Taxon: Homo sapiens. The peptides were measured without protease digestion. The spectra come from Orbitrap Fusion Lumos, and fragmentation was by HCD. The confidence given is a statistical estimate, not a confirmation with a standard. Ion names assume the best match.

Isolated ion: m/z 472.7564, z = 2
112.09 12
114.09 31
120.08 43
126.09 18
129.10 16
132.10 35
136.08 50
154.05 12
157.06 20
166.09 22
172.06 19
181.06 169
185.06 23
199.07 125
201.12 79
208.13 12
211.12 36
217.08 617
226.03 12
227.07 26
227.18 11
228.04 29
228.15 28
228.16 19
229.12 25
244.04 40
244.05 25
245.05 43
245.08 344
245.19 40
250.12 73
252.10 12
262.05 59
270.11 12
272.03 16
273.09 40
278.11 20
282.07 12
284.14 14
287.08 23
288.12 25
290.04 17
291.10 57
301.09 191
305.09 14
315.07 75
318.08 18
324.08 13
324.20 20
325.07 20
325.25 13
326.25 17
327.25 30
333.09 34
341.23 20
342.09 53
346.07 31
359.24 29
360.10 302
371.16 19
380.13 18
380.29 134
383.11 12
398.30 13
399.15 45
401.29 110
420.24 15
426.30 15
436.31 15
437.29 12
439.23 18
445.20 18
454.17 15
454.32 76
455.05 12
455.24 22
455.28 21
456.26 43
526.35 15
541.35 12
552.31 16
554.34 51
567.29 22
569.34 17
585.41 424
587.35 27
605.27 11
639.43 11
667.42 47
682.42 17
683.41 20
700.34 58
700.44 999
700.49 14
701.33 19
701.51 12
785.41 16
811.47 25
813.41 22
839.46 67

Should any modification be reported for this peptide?
Modifications to report: none.

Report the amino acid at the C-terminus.
It is leucine or isoleucine (L/I).

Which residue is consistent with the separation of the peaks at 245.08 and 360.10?
That is a gap of 115.02, so it matches aspartate (D) (residue mass 115.03).

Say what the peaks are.
132.10 is y1+, 245.19 is y2+, 401.29 is y3+, 585.41 is y5+, 700.44 is y6+, 245.08 is b2+, 360.10 is b3+, 813.41 is b7+, 114.09 is y1-H2O+, 227.18 is y2-H2O+, 682.42 is y6-H2O+, 683.41 is y6-NH3+, 811.47 is y7-H2O+, 227.07 is b2-H2O+, 342.09 is b3-H2O+, 217.08 is a2+, 785.41 is a7+, 201.12 is internal DI-CO, 228.15 is internal AR, 229.12 is internal DI, 341.23 is internal IAR, 456.26 is internal DIAR, 112.09 is imm R-NH3

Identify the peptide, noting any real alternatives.
DEDIARLL (prob. 99%)

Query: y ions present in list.
y1, y2, y3, y5 and y6.

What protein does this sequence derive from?
Coiled-coil domain-containing protein 50 (CCDC50, Q8IVM0), residues 109 to 116.

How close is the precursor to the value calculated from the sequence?
theoretical_mz=472.7560; error=+0.8 ppm.

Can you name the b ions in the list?
b2, b3 and b7.